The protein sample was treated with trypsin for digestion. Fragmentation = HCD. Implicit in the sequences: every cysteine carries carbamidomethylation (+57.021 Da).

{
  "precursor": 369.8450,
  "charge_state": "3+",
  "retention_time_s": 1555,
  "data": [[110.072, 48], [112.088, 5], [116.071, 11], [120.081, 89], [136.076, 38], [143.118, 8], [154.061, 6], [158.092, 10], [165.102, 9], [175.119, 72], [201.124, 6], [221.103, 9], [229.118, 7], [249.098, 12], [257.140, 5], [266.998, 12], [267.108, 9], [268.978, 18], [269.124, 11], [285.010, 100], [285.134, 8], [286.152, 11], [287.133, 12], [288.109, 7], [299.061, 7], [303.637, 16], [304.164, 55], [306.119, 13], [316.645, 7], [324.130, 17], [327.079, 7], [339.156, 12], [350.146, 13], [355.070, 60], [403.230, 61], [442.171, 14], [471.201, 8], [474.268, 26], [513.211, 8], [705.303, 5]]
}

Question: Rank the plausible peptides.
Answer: GQ(deam)HFYAVER
ID confidence: very strong, 99%
Other candidates: nothing close

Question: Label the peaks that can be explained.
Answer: {"y1+": 175.119, "y2+": 304.164, "y3+": 403.230, "y4+": 474.268, "b3+": 324.130, "b4+": 471.201, "b6+": 705.303, "y1-NH3+": 158.092, "y2-H2O+": 286.152, "y2-NH3+": 287.133, "b3-H2O+": 306.119, "internal VE-CO": 201.124, "internal VE": 229.118, "internal HF-CO": 257.140, "internal Q(deam)H": 267.108, "internal HF": 285.134, "Imm-H": 110.072, "Imm-R-NH3": 112.088, "Imm-F": 120.081, "Imm-Y": 136.076}

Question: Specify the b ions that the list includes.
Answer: b3, b4 and b6.